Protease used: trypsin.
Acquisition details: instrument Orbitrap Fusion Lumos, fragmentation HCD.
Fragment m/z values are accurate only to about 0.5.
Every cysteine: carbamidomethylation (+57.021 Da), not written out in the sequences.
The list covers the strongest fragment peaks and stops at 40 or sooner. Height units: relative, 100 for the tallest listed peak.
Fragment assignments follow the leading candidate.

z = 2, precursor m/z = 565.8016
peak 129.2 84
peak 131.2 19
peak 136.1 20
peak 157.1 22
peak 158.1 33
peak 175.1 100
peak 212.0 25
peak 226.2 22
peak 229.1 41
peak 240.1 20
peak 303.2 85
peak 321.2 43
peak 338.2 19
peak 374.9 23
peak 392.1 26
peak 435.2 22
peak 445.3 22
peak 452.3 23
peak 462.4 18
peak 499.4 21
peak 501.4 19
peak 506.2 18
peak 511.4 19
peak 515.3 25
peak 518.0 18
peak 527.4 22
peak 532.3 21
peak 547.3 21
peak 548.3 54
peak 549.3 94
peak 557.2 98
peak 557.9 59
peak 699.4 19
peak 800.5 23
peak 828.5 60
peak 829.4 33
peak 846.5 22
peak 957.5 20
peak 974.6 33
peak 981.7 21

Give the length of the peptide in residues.
Its length is 9 residues.

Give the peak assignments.
175.1 y1, 557.2 p-H2O²⁺, 303.2 y2, 129.2 a1, 828.5 b7, 829.4 b7 M+1, 974.6 y8, 515.3 y4-H2O, 157.1 y1-H2O, 527.4 b4, 846.5 y7, 499.4 a4, 957.5 y8-NH3, 699.4 b6

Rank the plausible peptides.
RQLEATEQR, probability 0.99

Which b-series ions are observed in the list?
b4, b6 and b7.

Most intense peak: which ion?
Peak m/z 175.1 -> y1: the last residue (R), charge 1+.

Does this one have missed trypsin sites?
Yes, 1; the enzyme did not cut after R1.

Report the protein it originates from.
Cilia- and flagella-associated protein 44 (CFAP44, Q57WH1), residues 1481 to 1489.